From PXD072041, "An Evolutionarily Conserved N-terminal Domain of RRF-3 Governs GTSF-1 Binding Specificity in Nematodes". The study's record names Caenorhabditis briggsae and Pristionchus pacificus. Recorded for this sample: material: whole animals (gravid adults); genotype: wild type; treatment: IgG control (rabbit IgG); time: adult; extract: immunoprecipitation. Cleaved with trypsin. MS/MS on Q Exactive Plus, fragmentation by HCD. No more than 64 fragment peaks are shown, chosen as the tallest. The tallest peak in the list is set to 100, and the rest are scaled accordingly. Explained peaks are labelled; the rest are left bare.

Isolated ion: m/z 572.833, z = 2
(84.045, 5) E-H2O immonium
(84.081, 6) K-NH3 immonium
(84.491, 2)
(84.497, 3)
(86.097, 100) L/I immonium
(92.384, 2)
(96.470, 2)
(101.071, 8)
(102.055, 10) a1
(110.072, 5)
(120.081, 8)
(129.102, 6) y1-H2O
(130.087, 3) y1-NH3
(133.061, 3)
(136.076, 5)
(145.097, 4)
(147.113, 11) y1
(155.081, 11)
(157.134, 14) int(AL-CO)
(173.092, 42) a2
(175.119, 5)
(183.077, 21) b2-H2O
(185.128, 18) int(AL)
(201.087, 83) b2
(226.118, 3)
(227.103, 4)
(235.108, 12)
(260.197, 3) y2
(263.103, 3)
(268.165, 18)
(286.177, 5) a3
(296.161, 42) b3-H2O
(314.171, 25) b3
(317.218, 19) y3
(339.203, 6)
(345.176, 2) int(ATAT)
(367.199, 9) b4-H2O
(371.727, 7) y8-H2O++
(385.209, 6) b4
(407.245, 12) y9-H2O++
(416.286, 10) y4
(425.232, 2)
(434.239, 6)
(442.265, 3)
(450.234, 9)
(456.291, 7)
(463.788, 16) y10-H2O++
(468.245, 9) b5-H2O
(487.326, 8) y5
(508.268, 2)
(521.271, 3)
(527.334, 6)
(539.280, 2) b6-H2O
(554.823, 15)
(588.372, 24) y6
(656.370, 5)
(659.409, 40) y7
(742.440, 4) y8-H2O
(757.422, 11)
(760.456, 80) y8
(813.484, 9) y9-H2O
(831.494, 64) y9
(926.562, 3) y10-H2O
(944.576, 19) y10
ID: EALATATAVGLK (confidence 99%)
Modified residues: none; Share of listed intensity explained: 81%; Neutral mass: 1143.651 Da; Residues the ladder does not order: E1-A2